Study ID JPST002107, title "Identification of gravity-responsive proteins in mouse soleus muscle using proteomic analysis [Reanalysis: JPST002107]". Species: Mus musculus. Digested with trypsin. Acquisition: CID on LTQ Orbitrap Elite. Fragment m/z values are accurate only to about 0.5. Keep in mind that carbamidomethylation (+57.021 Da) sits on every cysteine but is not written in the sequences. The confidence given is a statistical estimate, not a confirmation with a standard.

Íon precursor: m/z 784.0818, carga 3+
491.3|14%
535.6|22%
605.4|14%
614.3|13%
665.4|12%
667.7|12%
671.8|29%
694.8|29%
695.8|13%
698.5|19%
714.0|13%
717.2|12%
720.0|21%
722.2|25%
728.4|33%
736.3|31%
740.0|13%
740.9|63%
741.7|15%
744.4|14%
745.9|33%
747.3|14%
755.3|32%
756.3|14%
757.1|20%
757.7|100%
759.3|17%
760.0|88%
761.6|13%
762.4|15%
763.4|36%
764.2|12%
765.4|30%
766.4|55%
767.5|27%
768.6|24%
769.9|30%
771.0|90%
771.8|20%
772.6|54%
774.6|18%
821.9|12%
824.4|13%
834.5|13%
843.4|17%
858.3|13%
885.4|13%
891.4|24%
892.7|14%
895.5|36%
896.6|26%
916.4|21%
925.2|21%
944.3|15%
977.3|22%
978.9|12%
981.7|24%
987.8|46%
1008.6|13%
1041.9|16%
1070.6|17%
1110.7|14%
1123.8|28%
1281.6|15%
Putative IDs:
1. IHFGTTGK[Carbamyl]LASADIETYLLEK (confidence 0.65)
2. [Carbamyl]-IHFGTTGKLASADIETYLLEK (confidence 0.20)
Localization is not certain.
Observed mass: 2349.224 Da
Identified fragments for the leading candidate: y5 = 665.4 | y6 = 766.4 | y7 = 895.5 | y8 = 1008.6 | y11 = 1281.6 | y18 2+ = 977.3 | b8 = 885.4 | b10 2+ = 535.6 | b12 2+ = 614.3 | b13 2+ = 671.8 | b14 2+ = 728.4 | b16 2+ = 843.4 | b17 2+ = 925.2 | b18 2+ = 981.7 | y6 iso1 = 767.5 | y7 iso1 = 896.6